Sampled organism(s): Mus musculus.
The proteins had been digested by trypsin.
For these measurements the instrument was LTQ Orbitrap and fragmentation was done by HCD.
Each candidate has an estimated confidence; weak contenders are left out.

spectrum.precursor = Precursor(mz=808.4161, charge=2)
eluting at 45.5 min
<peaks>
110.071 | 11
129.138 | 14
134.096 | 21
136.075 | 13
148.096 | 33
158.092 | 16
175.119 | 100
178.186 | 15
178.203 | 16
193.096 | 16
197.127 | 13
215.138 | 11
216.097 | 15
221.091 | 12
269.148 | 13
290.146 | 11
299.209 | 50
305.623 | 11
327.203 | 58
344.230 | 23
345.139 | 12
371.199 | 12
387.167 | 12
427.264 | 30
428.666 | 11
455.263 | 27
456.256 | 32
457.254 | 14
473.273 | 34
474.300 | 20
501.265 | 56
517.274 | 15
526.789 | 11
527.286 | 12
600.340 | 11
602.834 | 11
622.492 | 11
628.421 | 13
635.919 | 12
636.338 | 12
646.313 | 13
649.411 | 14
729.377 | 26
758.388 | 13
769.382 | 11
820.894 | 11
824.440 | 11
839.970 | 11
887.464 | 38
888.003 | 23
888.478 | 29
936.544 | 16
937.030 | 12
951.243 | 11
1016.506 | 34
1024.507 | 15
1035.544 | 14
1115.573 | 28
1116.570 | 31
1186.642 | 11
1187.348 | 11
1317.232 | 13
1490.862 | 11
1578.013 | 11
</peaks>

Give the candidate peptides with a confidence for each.
TNEK(me2)VELQELNDR, 0.90

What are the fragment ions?
158.09 (y1-NH3), 175.12 (y1), 216.10 (b2), 290.15 (y2), 345.14 (b3), 387.17 (y3-NH3), 473.27 (a4), 501.27 (b4), 517.27 (y4), 600.34 (b5), 646.31 (y5), 729.38 (b6), 824.44 (b7-H2O), 887.46 (y7), 1016.51 (y8), 1115.57 (y9), 1116.57 (y9 M+1)

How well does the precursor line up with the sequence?
theoretical_mz=808.4179; error=-2.3 ppm.

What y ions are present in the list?
y1, y2, y4, y5, y7, y8 and y9.